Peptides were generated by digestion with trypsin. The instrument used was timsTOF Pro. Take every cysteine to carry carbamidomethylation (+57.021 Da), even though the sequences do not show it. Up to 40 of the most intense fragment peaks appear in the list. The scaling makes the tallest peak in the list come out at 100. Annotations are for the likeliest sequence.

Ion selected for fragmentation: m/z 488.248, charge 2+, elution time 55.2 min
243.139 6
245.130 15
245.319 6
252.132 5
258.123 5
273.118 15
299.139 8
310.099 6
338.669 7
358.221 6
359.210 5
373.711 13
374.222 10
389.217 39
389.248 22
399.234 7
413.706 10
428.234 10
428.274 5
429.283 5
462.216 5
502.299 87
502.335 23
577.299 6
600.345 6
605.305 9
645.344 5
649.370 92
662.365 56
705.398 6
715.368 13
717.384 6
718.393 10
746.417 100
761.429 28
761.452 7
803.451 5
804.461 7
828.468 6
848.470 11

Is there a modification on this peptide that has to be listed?
No.

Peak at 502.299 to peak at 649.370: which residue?
Peak-to-peak difference 147.071; matches phenylalanine (F), residue mass 147.068.

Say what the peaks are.
389.217  y3+
502.299  y4+
649.370  y5+
746.417  y6+
373.711  y6++
273.118  y2-NH3+
243.139  y4-NH3++
310.099  b3-NH3+
299.139  a3+
245.130  int PF

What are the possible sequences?
- NDPFIVDR - 99%

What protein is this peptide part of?
Cytoskeletal signaling protein slm1 (slm1, O94447), residues 183 to 190.

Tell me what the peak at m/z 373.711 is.
m/z 373.711 is y6++: the last 6 residues (PFIVDR), charge 2+.

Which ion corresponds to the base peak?
The signal at m/z 746.417 is annotated y6+: the last 6 residues (PFIVDR), charge 1+.

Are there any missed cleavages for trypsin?
Missed cleavages: none.